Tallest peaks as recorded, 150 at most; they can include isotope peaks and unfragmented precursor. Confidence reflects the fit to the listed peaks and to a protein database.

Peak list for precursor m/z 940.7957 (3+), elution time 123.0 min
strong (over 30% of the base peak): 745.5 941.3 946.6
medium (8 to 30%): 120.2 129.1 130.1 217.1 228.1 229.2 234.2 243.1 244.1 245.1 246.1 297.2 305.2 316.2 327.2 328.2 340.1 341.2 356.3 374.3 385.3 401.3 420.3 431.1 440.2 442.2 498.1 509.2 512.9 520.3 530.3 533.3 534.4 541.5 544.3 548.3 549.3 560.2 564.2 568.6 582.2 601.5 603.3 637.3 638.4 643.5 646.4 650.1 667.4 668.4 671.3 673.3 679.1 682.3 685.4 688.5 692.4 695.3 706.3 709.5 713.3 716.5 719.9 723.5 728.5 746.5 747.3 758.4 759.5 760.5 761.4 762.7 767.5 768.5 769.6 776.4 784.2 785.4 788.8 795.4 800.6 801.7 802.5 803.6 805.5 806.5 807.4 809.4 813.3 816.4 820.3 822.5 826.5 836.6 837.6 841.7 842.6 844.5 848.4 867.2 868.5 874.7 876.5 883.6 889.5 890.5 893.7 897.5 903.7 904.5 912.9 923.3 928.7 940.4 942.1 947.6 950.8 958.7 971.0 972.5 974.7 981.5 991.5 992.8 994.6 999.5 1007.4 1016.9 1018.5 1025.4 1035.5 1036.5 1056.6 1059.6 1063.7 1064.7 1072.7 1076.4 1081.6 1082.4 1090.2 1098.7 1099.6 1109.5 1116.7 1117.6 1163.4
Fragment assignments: y2 at 234.2 | y3 at 305.2 | y4 at 420.3 | y5 at 533.3 | y6 at 646.4 | y7 at 745.5 | y8 at 802.5 | y9 at 889.5 | y10 at 946.6 | y11 at 1059.6 | y12 at 1116.7 | y16++ at 809.4 | y18++ at 893.7 | y21++ at 1063.7 | b5 at 582.2 | b6 at 695.3 | b9 at 1035.5 | a6 at 667.4 | imm. F at 120.2 | y7 M+1 at 746.5 | y9 M+1 at 890.5 | y10 M+1 at 947.6 | b9 M+1 at 1036.5 | y12 M+1 at 1117.6
What it could be:
1) FFGDDLPDQPAQPFEGLGSGVIIN[Deamidated]ASK - secure
PTMs: deamidation on N24
Theoretical neutral mass: 2819.3654 Da
Mass error: -0.0 ppm
Share of listed intensity explained: 21%
Cleavages seen: 15 of 26
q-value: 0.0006
Observed mass: 2819.365 Da
Order not fixed by the main ion series: F1-D5, P7-Q9, P10-A11, Q12-E15, S26-K27

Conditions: Proteolytic enzyme: trypsin. Fragmentation by HCD; spectra measured on Orbitrap Fusion. Expect fragment mass errors of up to 0.5 m/z.